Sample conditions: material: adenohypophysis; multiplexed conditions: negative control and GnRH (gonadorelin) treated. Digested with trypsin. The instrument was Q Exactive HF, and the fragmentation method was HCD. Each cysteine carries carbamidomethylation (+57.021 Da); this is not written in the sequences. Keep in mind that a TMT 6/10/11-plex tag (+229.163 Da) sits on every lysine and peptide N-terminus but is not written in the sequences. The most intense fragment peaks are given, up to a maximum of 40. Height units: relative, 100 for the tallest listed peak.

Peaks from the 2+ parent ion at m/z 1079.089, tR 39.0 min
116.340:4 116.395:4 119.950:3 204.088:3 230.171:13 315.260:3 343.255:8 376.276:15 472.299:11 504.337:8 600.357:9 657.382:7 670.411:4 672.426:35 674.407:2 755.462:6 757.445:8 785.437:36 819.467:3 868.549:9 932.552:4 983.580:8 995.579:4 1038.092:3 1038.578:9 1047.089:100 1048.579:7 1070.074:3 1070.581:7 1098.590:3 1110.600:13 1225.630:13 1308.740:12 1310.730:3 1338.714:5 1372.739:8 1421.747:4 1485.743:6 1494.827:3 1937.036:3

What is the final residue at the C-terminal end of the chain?
Lysine (K).

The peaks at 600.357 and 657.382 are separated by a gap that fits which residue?
The gap comes to 57.025. The residue that fits is glycine (G), residue mass 57.021.

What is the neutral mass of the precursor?
Applying (m/z − 1.00728) × 2 yields 2156.163 Da.

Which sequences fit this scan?
LEQGQPIDDLM[Oxidation]PAQK (confidence 99%)

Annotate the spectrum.
1047.09: parent-CH4SO++, 785.44: b5+, 672.43: y4+, 376.28: y1+, 1225.63: b9+, 1110.60: b8+, 230.17: tag ion, 1308.74: y10-CH4SO+, 472.30: b2+, 600.36: b3+, 868.55: y6-CH4SO+, 343.26: b1+, 757.45: a5+, 983.58: y7-CH4SO+, 1372.74: y10+, 504.34: y2+, 657.38: b4+, 1070.58: parent-NH3++, 755.46: y5-CH4SO+, 1485.74: b11+, 1338.71: b10+, 995.58: b7+, 1421.75: b11-CH4SO+, 932.55: y6+, 1070.07: parent-H2O++, 819.47: y5+, 315.26: a1+

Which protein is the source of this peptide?
Creatine kinase B-type (Ckb, P07335), residues 367 to 381.

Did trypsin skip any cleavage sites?
No.

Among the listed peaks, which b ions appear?
b1, b2, b3, b4, b5, b7, b8, b9, b10 and b11.

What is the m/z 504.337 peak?
The m/z 504.337 peak is y2+, meaning the last 2 residues (QK), charge 1+.